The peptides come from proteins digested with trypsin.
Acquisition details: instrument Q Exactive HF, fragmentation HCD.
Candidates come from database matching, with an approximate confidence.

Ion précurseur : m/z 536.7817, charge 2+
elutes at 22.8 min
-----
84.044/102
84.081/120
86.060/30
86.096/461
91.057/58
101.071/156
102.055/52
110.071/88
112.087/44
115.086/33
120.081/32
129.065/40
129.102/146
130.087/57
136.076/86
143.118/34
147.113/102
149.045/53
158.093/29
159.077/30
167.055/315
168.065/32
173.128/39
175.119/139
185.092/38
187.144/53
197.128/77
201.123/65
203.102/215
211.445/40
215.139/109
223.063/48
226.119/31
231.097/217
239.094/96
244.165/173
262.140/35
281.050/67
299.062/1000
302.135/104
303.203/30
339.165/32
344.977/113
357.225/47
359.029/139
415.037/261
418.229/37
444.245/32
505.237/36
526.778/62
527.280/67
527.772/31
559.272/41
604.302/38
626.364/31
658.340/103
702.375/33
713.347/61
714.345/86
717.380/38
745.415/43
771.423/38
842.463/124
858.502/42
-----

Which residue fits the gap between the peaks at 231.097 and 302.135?
The gap equals 71.038 and corresponds to alanine (A), which has a residue mass of 71.037.

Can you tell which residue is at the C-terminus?
That is lysine (K).

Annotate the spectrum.
84.04 immonium E-H2O; 84.08 immonium K-NH3; 86.10 immonium L/I; 102.06 immonium E; 129.10 y1-H2O; 130.09 y1-NH3; 147.11 y1; 203.10 a2; 231.10 b2; 244.17 y2; 302.14 b3; 444.25 y4; 527.77 precursor-H2O++; 559.27 y5; 658.34 y6; 771.42 y7; 842.46 y8

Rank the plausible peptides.
TEAIVDAEPK
Match probability: 0.99

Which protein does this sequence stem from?
Target of Nesh-SH3 (ABI3BP, Q7Z7G0), residues 82 to 91.

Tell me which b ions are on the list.
b2 and b3.